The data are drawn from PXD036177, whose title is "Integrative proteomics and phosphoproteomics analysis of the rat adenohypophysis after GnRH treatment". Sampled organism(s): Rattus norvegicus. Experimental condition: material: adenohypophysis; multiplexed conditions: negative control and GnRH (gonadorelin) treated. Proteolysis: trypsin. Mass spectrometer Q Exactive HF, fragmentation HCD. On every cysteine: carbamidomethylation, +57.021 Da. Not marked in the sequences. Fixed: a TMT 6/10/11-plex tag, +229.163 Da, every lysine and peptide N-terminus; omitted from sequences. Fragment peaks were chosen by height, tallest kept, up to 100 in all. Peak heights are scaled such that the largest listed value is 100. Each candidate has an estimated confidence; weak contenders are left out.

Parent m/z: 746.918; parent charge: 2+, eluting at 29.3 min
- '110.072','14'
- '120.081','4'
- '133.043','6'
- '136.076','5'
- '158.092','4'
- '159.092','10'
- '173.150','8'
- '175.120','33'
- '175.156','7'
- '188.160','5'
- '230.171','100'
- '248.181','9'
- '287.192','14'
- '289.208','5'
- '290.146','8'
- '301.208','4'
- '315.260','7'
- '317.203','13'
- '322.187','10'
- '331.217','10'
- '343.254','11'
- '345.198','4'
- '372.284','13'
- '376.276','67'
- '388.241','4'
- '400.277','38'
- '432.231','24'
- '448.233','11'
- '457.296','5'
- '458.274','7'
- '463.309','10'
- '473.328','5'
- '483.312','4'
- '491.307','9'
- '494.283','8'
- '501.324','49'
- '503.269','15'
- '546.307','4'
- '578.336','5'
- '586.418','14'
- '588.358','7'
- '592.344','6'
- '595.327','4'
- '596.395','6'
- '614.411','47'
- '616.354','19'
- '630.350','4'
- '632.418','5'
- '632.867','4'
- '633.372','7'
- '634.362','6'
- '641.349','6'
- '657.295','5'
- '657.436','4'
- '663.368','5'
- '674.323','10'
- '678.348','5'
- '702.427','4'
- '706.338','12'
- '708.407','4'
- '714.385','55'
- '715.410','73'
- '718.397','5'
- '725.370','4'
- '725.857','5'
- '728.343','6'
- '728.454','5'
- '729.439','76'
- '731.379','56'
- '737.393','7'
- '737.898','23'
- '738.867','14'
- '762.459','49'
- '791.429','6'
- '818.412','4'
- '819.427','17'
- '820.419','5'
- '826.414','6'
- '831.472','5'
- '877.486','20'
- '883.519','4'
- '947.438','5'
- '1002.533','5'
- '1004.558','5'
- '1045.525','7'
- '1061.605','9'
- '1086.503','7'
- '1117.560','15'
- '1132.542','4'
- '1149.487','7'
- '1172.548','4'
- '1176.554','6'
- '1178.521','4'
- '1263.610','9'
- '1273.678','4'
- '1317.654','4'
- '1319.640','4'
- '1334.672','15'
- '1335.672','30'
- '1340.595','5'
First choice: SDALN(+0.98)SAIDK, probability 99%
Formula: C58[13C]8H111N13[15N]2O23
Theoretical neutral mass: 1491.8186 Da
Protein: Catenin alpha-1 (Ctnna1, Q5U302)
Protein positions: 377-386
Observed mass: 1491.821 Da
Stretches of unproven order: A7-I8
Peak annotations: y1 376.276 | y2 491.307 | y5 762.459 | y6 877.486 | y8 1061.605 | b1 317.203 | b2 432.231 | b3 503.269 | b4 616.354 | b5 731.379 | b6 818.412 | b8 1002.533 | b9 1117.560 | a1 289.208 | a4 588.358 | whole tag 230.171